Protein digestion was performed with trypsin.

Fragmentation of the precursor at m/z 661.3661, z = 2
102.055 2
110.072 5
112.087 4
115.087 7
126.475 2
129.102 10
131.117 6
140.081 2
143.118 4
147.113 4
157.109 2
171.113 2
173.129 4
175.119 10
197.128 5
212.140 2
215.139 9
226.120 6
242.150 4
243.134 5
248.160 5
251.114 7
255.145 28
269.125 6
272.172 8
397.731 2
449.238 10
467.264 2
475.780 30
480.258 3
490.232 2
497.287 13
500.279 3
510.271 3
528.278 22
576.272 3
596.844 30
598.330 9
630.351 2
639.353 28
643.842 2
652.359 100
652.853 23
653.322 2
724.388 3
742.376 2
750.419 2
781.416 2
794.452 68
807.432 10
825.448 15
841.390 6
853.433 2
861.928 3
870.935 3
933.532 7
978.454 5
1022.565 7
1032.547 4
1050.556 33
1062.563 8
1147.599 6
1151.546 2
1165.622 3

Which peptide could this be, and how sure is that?
ELERPVTPQPR (prob. 99%)

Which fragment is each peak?
102.055 is a1, 112.087 is imm. R-NH3, 157.109 is y1-H2O, 175.119 is y1, 197.128 is int. PV, 215.139 is a2, 226.120 is int. PQ, 243.134 is b2, 255.145 is y2-NH3, 272.172 is y2, 397.731 is y7++, 467.264 is y8-NH3++, 475.780 is y8++, 480.258 is y4-NH3, 497.287 is y4, 500.279 is a4, 510.271 is b4-H2O, 528.278 is b4, 596.844 is y10++, 598.330 is y5, 652.359 is p-H2O++, 652.853 is p-NH3++, 794.452 is y7, 807.432 is b7-H2O, 825.448 is b7, 933.532 is y8-NH3, 1022.565 is a9, 1032.547 is b9-H2O, 1050.556 is b9, 1062.563 is y9-NH3

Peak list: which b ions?
b2, b4, b7 and b9.

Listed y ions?
y1, y2, y4, y5, y7, y8 and y10.